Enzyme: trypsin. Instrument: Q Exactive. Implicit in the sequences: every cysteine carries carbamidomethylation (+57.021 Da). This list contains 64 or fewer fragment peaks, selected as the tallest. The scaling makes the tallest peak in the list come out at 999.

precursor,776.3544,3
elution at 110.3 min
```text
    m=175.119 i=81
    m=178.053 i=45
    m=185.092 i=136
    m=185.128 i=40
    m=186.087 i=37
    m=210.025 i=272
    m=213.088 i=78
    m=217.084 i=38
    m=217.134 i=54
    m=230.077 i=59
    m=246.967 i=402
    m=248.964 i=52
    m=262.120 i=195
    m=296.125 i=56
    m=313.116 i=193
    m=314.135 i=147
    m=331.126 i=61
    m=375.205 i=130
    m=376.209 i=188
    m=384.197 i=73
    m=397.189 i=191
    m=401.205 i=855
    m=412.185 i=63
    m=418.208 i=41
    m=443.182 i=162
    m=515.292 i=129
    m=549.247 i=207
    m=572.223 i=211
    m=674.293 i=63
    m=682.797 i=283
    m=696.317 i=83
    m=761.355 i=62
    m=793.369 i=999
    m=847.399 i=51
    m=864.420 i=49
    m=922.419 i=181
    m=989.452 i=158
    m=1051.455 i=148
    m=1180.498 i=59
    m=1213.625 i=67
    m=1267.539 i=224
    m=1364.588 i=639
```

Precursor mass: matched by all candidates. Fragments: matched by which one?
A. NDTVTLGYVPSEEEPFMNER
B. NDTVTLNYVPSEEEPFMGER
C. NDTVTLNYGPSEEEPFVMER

Best fit: A

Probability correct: 0.99
Fragment matches:
y1: 175.119
internal PS: 185.092
internal DT: 217.084
b2: 230.077
internal PSE-18: 296.125
b3-18: 313.116
internal PSE: 314.135
b3: 331.126
y6^2+: 397.189
b4-18: 412.185
y3: 418.208
internal PSEE: 443.182
y4: 549.247
internal PSEEE: 572.223
y11^2+: 682.797
y5: 696.317
y6: 793.369
b8: 864.420
y7: 922.419
y8: 1051.455
y9: 1180.498
y10: 1267.539
y11: 1364.588